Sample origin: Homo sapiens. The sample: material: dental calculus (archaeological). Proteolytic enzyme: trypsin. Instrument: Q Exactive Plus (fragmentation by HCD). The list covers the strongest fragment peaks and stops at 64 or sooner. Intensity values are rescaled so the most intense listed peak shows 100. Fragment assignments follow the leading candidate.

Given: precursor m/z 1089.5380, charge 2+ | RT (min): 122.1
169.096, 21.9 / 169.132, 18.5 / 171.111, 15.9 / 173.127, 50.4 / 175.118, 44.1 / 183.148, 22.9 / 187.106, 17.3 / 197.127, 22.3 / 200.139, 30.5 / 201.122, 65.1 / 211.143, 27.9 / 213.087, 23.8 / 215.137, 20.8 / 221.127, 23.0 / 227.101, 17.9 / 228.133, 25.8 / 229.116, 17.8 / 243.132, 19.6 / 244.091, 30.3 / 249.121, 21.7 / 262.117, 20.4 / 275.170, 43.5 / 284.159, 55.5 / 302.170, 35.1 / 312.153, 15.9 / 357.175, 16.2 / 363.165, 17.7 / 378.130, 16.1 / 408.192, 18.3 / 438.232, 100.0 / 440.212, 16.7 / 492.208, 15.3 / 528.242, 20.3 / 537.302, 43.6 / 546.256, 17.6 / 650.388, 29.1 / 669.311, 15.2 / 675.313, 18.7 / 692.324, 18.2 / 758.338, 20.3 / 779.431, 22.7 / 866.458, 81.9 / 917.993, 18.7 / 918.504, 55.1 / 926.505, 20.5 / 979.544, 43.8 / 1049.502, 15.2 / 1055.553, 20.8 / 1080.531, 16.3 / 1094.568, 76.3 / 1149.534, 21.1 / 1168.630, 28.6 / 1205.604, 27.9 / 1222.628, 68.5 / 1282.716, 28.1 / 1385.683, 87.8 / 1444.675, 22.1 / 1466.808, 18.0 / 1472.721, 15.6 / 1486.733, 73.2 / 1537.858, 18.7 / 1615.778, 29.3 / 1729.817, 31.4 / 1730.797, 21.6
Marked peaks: 275.170 -> y3, 438.232 -> y4, 537.302 -> y5, 650.388 -> y6, 779.431 -> y7, 866.458 -> y8, 979.544 -> y9, 1094.568 -> y10, 1222.628 -> y11, 1385.683 -> y12, 1486.733 -> y13, 1615.778 -> y14, 1729.817 -> y15, 201.122 -> b2, 302.170 -> b3, 692.324 -> b6, 200.139 -> y2-H2O, 1205.604 -> y11-NH3, 284.159 -> b3-H2O, 546.256 -> b5-NH3, 173.127 -> a2, 1080.531 -> prec-H2O++, 197.127 -> LT-H2O internal, 215.137 -> LT internal, 221.127 -> TF-CO internal, 229.116 -> DI internal, 243.132 -> EL internal, 244.091 -> NE internal, 249.121 -> TF internal, 262.117 -> FN internal, 357.175 -> QDI internal, 363.165 -> TFN internal, 492.208 -> TFNE internal
ID: SLTFNETYQDISELVYGAK, 0.99
Molecular formula: C98H148N22O34
Calculated mass: 2177.0528 Da
Precursor error: +4.0 ppm
Bonds covered: 15 of 18
From protein: Antithrombin-III (SERPINC1, P01008)
Protein positions: 183-201
Precursor neutral mass: 2177.061 Da
Order not shown by the fragments: S1-L2, G17-K19